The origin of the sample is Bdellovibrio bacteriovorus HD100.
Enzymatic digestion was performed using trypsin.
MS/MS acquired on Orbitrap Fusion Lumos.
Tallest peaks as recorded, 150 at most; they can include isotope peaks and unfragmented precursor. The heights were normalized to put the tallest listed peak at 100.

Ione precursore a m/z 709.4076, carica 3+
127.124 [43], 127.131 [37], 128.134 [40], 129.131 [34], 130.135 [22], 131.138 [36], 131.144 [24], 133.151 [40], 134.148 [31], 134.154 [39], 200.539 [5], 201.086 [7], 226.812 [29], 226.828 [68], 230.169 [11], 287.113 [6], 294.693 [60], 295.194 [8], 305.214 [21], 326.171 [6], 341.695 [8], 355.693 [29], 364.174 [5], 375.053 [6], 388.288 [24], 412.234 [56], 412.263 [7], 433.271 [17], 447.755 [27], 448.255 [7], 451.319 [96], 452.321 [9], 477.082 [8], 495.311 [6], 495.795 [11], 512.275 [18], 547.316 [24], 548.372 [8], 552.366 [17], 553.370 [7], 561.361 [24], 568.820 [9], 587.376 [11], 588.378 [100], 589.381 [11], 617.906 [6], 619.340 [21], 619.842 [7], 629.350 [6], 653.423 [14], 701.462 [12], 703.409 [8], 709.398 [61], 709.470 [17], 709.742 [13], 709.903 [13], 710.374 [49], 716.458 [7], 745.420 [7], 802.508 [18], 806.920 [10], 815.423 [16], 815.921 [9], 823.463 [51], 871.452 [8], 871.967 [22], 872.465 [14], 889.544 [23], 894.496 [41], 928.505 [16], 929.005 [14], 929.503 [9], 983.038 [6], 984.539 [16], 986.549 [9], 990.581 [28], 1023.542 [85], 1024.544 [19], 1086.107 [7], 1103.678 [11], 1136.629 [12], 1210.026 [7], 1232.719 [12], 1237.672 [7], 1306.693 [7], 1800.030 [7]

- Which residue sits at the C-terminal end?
  Lysine, i.e. K.

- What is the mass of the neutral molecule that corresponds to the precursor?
  2125.201 Da, the result of (m/z minus 1.00728) times 3.

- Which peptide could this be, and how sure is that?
  [+304.2071]-QNYLAEITSTIHK[+304.2071] (0.99)

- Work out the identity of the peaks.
  127.124  reporter ion
127.131  reporter ion
128.134  reporter ion
129.131  reporter ion
130.135  reporter ion
131.138  reporter ion
131.144  reporter ion
133.151  reporter ion
134.148  reporter ion
134.154  reporter ion
201.086  int. AE
294.693  y2^2+
295.194  y2^2+ 13C
305.214  cleaved tag
433.271  b1
451.319  y1
452.321  y1 13C
495.795  y6^2+
547.316  b2
588.378  y2
589.381  y2 13C
701.462  y3
703.409  precursor-H2O^3+
802.508  y4
823.463  b4
889.544  y5
894.496  b5
990.581  y6
1023.542  b6
1024.544  b6 13C
1103.678  y7
1136.629  b7
1232.719  y8
1237.672  b8
1306.693  b9-H2O

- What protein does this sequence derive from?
  Fused isobutyryl-CoA mutase (icmF, Q6MLZ8), residues 433 to 445.